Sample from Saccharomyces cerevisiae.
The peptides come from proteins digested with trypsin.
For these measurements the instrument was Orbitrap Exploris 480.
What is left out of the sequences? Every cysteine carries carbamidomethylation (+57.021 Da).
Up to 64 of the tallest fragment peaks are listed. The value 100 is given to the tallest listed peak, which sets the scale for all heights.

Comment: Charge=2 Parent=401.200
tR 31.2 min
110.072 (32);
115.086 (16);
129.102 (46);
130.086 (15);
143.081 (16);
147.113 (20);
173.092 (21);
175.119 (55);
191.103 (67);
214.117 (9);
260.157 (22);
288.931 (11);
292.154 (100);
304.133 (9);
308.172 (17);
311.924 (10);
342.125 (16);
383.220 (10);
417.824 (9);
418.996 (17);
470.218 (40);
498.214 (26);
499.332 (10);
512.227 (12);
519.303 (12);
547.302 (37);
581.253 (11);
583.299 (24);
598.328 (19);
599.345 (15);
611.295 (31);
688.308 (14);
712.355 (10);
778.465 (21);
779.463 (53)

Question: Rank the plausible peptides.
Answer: IGHM(ox)GVTA
Confidence: very strong
Alternatives: nothing close

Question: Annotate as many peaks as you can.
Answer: 191.103 -> y2 | 688.308 -> y7 | 308.172 -> b3 | 512.227 -> b5 | 611.295 -> b6 | 173.092 -> y2-H2O | 547.302 -> b6-CH4SO | 583.299 -> a6 | 304.133 -> internal-M(ox)GV | 342.125 -> internal-GHM(ox) | 110.072 -> immonium H

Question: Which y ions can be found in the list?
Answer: y2 and y7.

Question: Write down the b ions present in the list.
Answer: b3, b5 and b6.

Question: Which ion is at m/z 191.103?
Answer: The peak at m/z 191.103 comes from y2, that is, the last 2 residues (TA), charge 1+.

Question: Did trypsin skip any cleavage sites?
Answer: Zero.